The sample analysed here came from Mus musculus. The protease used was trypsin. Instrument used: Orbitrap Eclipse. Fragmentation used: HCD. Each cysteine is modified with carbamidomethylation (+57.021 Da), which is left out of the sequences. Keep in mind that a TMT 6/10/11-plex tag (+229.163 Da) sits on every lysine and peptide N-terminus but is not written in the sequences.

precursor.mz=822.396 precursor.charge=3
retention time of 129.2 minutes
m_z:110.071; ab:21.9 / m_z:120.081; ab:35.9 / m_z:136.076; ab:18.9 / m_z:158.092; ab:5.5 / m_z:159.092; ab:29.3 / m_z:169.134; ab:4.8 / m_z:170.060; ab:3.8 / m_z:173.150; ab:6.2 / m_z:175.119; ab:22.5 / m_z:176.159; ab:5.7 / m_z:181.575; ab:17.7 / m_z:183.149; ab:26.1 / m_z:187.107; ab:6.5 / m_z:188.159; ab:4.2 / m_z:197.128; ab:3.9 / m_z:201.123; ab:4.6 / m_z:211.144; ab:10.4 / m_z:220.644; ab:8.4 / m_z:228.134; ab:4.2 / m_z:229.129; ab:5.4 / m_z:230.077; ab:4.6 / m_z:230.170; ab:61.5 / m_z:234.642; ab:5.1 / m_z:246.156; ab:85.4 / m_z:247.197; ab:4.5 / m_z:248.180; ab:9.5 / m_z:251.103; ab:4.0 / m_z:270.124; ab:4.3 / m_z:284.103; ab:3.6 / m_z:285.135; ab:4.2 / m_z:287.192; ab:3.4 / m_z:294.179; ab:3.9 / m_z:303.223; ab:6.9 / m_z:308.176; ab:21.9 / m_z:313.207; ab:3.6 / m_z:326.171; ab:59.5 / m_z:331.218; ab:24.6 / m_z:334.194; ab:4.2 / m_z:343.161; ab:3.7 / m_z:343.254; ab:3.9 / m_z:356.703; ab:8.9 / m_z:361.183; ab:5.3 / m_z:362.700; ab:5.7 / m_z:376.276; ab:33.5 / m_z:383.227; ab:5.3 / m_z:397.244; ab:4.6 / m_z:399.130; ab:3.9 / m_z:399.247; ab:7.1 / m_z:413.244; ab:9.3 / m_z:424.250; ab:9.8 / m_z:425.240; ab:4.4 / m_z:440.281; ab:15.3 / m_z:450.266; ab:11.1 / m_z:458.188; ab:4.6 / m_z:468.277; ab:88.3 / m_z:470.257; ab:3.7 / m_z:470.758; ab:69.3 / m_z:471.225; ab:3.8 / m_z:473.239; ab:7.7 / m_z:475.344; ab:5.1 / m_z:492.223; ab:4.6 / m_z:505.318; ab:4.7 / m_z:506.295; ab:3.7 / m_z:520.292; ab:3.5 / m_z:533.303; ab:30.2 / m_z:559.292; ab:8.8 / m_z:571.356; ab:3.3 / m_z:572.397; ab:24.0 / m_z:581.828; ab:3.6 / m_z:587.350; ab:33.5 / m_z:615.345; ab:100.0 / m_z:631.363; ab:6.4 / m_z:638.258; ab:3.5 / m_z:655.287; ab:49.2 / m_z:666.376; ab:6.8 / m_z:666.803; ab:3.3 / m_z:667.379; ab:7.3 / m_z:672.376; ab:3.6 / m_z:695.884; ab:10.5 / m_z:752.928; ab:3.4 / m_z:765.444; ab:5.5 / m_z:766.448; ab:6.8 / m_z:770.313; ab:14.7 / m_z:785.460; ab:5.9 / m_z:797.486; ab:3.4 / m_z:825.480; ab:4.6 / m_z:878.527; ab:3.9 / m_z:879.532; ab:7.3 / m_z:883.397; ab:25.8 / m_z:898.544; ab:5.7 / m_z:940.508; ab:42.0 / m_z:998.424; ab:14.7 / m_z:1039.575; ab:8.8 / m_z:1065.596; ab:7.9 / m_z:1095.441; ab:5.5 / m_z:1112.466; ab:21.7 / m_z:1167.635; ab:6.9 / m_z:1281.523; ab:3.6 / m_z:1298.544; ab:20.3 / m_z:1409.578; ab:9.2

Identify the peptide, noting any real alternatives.
THFPLDVQWNDLDYMDAR - 0.99

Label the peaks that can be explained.
175.119 (y1) | 246.156 (y2) | 361.183 (y3) | 492.223 (y4) | 655.287 (y5) | 770.313 (y6) | 883.397 (y7) | 998.424 (y8) | 1112.466 (y9) | 1298.544 (y10) | 331.218 (b1) | 468.277 (b2) | 234.642 (b2(2+)) | 615.345 (b3) | 308.176 (b3(2+)) | 356.703 (b4(2+)) | 825.480 (b5) | 413.244 (b5(2+)) | 940.508 (b6) | 470.758 (b6(2+)) | 1039.575 (b7) | 520.292 (b7(2+)) | 1167.635 (b8) | 158.092 (y1-NH3) | 229.129 (y2-NH3) | 638.258 (y5-NH3) | 1095.441 (y9-NH3) | 1281.523 (y10-NH3) | 1409.578 (y11-NH3) | 450.266 (b2-H2O) | 303.223 (a1) | 440.281 (a2) | 587.350 (a3) | 797.486 (a5) | 183.149 (int PL-CO) | 211.144 (int PL) | 228.134 (int VQ) | 230.077 (int ND) | 285.135 (int HF) | 326.171 (int PLD) | 343.161 (int DVQ) | 425.240 (int PLDV) | 458.188 (int NDLD) | 473.239 (int FPLD) | 110.071 (imm H) | 120.081 (imm F) | 136.076 (imm Y) | 159.092 (imm W) | 230.170 (tag ion)
Another precursor seems to contribute: VDDLLIIEEK, charge 2, m/z 822.99; its peaks: 376.276 (y1) | 505.318 (y2) | 559.292 (b3) | 672.376 (b4) | 785.460 (b5) | 898.544 (b6)